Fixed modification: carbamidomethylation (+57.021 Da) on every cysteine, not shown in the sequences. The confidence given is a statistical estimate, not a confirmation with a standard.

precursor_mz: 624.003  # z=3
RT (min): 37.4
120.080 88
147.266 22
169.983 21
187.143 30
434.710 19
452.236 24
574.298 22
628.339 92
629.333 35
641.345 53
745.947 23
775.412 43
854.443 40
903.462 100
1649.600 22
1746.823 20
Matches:
- RVLSGDFQIVNPHM(ox)LK - 0.90
Molecular formula: C83H136N24O23S
Calculated monoisotopic mass: 1868.9931 Da
Explained intensity: 67%
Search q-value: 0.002
Protein: Ribonucleoside-diphosphate reductase large subunit (rnr-1, Q03604)
Protein positions: 634-649
Measured neutral mass: 1868.987 Da
Order taken from the database: R1-D6, V10-N11, P12-K16
Interpreted peaks: b2-NH3^2+ 120.080 | b8^2+ 452.236 | b6 628.339 | y5 641.345 | b7 775.412 | y7 854.443 | b8 903.462

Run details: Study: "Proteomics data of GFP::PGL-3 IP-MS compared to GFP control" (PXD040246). The sample derives from Caenorhabditis elegans. The digesting enzyme was trypsin. Instrument: Orbitrap Exploris 480 (fragmentation by HCD).